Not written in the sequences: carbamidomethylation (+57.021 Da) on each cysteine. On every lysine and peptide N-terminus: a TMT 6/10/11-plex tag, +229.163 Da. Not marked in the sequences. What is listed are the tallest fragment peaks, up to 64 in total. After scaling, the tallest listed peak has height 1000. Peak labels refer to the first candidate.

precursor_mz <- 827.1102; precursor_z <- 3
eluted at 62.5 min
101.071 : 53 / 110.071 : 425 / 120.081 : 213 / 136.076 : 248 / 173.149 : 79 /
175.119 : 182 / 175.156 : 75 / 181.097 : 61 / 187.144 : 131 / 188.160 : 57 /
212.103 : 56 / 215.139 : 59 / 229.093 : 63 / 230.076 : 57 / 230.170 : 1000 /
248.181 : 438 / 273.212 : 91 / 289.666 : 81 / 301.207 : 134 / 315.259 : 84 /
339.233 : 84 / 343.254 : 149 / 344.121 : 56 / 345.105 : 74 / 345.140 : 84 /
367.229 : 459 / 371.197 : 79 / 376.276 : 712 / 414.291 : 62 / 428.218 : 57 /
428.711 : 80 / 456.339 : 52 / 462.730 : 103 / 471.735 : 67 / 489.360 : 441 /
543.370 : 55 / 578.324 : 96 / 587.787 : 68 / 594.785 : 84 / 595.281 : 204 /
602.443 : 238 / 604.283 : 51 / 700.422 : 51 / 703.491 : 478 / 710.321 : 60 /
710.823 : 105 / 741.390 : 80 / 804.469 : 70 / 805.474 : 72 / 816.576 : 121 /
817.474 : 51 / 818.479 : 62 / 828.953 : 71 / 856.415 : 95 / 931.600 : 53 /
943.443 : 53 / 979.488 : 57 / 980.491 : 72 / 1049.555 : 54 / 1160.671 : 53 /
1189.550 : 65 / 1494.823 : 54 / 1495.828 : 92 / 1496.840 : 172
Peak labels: 376.276 (y1), 489.360 (y2), 602.443 (y3), 703.491 (y4), 816.576 (y5), 931.600 (y6), 367.229 (b1), 578.324 (b3), 289.666 (b3²⁺), 741.390 (b4), 371.197 (b4²⁺), 856.415 (b5), 428.711 (b5²⁺), 943.443 (b6), 604.283 (b8²⁺), 1189.550 (b8-H2O), 595.281 (b8-H2O²⁺), 339.233 (a1), 187.144 (internal TI-CO), 212.103 (internal PN), 215.139 (internal TI), 229.093 (internal NN), 230.076 (internal ND), 344.121 (internal NND), 110.071 (Imm-H), 136.076 (Imm-Y), 230.170 (tag ion)
Proposed sequence: HPNYN[Deamidated]SYTINNDITLIK
Match confidence: high, 95%
PTMs: deamidation on N5
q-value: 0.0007
Source protein: chymotrypsin (CTRB2, I3J5D5)
Location: 162-178

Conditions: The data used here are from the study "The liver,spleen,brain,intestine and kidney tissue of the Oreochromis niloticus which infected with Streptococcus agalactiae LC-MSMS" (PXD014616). The origin of the sample is Oreochromis niloticus niloticus. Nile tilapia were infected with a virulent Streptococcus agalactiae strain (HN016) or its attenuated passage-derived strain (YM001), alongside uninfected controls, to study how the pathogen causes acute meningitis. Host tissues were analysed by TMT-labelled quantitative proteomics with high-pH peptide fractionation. The sample: fraction: 10. The digesting enzyme was trypsin. MS instrument: Q Exactive | fragmentation: HCD.